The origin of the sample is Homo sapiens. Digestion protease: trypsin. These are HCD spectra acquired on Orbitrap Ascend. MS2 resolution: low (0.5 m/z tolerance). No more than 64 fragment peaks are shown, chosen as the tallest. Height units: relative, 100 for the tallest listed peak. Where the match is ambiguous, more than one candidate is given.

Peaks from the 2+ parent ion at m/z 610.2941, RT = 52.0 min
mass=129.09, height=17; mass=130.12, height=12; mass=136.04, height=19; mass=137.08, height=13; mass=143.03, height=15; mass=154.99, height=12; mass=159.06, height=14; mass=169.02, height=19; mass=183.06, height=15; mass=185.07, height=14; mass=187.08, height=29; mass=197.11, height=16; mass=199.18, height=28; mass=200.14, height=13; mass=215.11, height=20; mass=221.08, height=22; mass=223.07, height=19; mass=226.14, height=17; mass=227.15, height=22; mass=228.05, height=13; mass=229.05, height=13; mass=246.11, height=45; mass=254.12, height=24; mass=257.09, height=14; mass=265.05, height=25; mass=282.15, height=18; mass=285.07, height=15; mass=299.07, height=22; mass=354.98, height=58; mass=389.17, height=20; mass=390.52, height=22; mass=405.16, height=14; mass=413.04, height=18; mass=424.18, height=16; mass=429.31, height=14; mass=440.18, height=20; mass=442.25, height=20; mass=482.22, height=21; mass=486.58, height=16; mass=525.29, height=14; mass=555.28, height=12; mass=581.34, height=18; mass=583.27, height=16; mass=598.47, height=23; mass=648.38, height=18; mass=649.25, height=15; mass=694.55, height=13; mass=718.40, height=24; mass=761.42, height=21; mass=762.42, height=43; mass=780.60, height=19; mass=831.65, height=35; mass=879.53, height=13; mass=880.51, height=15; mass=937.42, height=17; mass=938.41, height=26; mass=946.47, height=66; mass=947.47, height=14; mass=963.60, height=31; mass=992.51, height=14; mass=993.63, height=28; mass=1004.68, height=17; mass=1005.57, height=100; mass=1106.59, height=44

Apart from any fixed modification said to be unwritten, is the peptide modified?
Yes. What should be reported: carbamidomethylation on C1, carbamidomethylation on C7 and a heavy SILAC label on R9.

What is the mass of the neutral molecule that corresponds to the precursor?
The calculation (m/z − 1.00728) × 2 returns 1218.574 Da.

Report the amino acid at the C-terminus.
Arginine, symbol R.

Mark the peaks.
185.07  y1
282.15  y2
442.25  y3
555.28  y4
718.40  y5
831.65  y6
946.47  y7
389.17  b3
938.41  b7
424.18  y3-H2O
246.11  a2
136.04  Y immonium
947.47  y7 M+1

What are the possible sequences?
C(cam)LDLYLC(cam)PR(+10), very high